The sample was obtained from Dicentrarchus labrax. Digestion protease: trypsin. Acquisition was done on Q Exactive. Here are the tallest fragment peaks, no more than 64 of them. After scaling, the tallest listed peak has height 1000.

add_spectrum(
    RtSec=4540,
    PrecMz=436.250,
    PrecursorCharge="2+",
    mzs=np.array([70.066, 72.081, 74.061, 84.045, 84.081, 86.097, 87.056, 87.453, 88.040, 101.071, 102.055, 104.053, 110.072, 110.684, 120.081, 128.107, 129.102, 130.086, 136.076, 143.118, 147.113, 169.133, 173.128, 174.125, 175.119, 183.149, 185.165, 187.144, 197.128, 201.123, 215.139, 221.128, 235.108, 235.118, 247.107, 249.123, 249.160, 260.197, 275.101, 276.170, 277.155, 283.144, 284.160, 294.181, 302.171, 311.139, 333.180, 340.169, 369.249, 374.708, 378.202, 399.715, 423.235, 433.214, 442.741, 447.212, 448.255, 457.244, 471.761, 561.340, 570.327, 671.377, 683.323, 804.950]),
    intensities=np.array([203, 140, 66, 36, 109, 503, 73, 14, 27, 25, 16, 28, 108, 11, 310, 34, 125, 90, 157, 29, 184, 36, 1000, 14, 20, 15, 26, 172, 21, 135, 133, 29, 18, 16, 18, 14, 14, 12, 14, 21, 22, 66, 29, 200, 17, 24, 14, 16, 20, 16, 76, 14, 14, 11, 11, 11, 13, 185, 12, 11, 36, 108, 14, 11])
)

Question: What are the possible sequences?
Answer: SLTIYFK (0.99)

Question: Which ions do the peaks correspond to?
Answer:
74.061  imm(T)
84.081  imm(K-NH3)
86.097  imm(L/I)
120.081  imm(F)
129.102  y1-H2O
130.086  y1-NH3
136.076  imm(Y)
147.113  y1
173.128  a2
187.144  int(LT-CO)
197.128  int(LT-H2O)
201.123  b2
215.139  int(LT)
276.170  y2-H2O
277.155  y2-NH3
283.144  int(YF-CO)
284.160  b3-H2O
294.181  y2
302.171  b3
311.139  int(YF)
378.202  int(TIY)
457.244  y3
570.327  y4
671.377  y5

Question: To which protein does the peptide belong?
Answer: Major facilitator superfamily (MFS) profile domain-containing protein (slc16a7, A0A8C4GUE1), residues 61 to 67.

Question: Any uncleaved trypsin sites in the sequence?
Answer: Zero missed sites.

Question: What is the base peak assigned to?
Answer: The ion a2 gives the peak at m/z 173.128; it corresponds to the first 2 residues (SL), charge 1+, minus CO.